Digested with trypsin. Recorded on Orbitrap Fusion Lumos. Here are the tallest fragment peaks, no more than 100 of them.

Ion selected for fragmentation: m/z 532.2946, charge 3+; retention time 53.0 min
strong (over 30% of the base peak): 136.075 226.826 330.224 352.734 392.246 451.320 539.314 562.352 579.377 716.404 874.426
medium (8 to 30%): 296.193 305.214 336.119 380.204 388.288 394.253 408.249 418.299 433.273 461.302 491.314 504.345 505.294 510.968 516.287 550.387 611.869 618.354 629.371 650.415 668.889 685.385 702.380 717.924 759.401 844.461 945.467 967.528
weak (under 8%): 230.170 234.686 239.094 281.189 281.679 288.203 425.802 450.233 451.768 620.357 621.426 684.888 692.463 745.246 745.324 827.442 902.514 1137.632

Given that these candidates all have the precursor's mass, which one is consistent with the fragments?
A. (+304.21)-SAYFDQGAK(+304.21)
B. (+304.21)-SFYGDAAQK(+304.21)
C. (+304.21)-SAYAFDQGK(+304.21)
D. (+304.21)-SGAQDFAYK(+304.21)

Candidate B.

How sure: 99%
Peak identities:
- 451.320: y1 +K(+304.21)
- 579.377: y2 +Q
- 650.415: y3 +A
- 392.246: b1 +(+304.21)-S
- 539.314: b2 +F
- 702.380: b3 +Y
- 759.401: b4 +G
- 874.426: b5 +D
- 945.467: b6 +A
- 562.352: y2-NH3
- 281.679: y2-NH3++
- 336.119: internal YGD
- 136.075: immonium Y
- 305.214: intact tag